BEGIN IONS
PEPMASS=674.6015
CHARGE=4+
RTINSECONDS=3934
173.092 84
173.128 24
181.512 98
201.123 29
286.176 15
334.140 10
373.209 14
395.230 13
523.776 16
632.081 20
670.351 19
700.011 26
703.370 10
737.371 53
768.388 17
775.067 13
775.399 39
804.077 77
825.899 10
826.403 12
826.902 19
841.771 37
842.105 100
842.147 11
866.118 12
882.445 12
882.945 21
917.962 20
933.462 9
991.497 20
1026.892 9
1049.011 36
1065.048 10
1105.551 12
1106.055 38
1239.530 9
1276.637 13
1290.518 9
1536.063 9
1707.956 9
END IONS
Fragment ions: b2 (173.09), int(LS-CO) (173.13), int(LS) (201.12), b3 (286.18), int(DFA) (334.14), b4 (373.21), y3 (395.23), y9++ (523.78), parent-NH3++++ (670.35), y19+++ (737.37), y13++ (768.39), y20+++ (775.07), y21+++ (804.08), y14++ (825.90), y14++ M+1 (826.40), y14++ M+2 (826.90), y22+++ (841.77), y22+++ M+1 (842.11), y15++ (882.45), y15++ M+1 (882.95), y16++ (917.96), y8 (933.46), y17++ (991.50), y18++ (1049.01), y19++ (1105.55), y11 (1276.64)
Best match: TALSIIDFALDMKTELHC(+57.02)AGIFTK
Assignment confidence: very high
Molecular formula: C121H195N29O36S2; Mass error: +0.3 ppm; Explained intensity: 69%; Bond coverage: 14 of 23; Protein: MIR domain-containing protein (CHLRE_16g665450v5, A0A2K3CTW4); Position in protein: 1141-1164; Order taken from the database: T1-A2, M12-K13, T14-E15, H17-I21, F22-K24

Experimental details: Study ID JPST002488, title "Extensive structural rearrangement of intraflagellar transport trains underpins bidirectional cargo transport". The sample was sourced from Chlamydomonas reinhardtii. The sample: strain: CC-4422 (dhc1b-3, mt+); genotype: dhc1b-3 temperature-sensitive dynein-2 heavy chain mutant; material: cilia; treatment: 34 °C for 10 hours, in situ DSSO cross-linking; medium: Tris-acetate-phosphate (TAP); extract: DSSO cross-linked peptides, size exclusion chromatography fraction; fraction: SEC A4. Protease for the digest: trypsin. The mass spectrometer was Orbitrap Eclipse.